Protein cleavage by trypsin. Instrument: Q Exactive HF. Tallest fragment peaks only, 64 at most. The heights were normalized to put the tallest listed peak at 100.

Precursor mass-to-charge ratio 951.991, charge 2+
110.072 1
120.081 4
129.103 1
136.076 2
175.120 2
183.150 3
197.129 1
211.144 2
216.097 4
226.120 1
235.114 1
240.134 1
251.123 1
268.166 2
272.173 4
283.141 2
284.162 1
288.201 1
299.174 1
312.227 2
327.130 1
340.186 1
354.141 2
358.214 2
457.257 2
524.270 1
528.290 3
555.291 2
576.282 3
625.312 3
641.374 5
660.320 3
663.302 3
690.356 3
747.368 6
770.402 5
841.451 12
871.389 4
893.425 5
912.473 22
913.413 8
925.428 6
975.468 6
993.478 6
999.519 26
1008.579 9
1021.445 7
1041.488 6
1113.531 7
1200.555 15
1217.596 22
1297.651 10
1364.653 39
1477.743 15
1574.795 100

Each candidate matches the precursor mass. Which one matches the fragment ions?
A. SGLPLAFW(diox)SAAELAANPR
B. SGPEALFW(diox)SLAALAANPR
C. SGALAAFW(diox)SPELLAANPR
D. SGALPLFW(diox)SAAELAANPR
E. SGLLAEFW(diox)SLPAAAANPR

Pick D, SGALPLFW(diox)SAAELAANPR. b and y ions matched to peaks: 11 for A, 5 for B, 7 for C, 14 for D and 4 for E.

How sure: highly likely
Peak assignments: 175.120: y1, 272.173: y2, 457.257: y4, 528.290: y5, 641.374: y6, 770.402: y7, 841.451: y8, 912.473: y9, 999.519: y10, 1217.596: y11, 1364.653: y12, 1477.743: y13, 1574.795: y14, 216.097: b3, 1200.555: y11-NH3, 183.150: int LP-CO, 211.144: int LP, 283.141: int ANP, 358.214: int PLF, 576.282: int PLFW(diox), 120.081: Imm-F